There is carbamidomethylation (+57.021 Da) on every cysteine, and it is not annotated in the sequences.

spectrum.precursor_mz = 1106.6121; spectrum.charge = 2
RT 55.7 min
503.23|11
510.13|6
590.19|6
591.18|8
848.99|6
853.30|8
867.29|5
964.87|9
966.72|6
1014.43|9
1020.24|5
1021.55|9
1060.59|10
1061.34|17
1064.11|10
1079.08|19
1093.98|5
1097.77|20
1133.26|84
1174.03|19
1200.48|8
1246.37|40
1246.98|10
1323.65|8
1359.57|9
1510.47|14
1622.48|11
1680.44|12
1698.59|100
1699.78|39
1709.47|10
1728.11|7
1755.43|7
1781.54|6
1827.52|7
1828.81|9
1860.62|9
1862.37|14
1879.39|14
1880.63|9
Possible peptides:
- ALVTEPELLILDDSLSAVDAK (99%)
Mods: none | Formula: C98H166N22O35 | Calculated monoisotopic mass: 2211.1886 Da | Precursor error: +9.5 ppm | Backbone bonds with an ion: 10 of 20 | Organism: Trichococcus patagoniensis | Residues the ladder does not order: A1-L2, P6-L8, D12-L15, A17-K21
Peaks accounted for:
ion	m/z
y5+	503.23
y6+	590.19
b8+	853.30
y18++	964.87
y19++	1014.43
y10+	1020.24
b10-H2O+	1061.34
y11+	1133.26
y12+	1246.37
y13+	1359.57
b15+	1622.48
y16+	1698.59
y16+ iso1	1699.78
b16+	1709.47
y17+	1827.52

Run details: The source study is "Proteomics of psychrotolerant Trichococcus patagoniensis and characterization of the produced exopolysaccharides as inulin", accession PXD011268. The sample was prepared from Trichococcus patagoniensis. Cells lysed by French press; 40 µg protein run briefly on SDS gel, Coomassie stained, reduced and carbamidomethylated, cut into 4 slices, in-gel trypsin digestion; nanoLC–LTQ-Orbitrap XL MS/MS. The sample: strain: DSM 18806T; material: cells; treatment: growth at 30 °C; extract: French press lysate, in-gel tryptic digest; fraction: gel slice b. The protease used was trypsin. Peptide fragmentation: CID. Fragment m/z values are accurate only to about 0.5.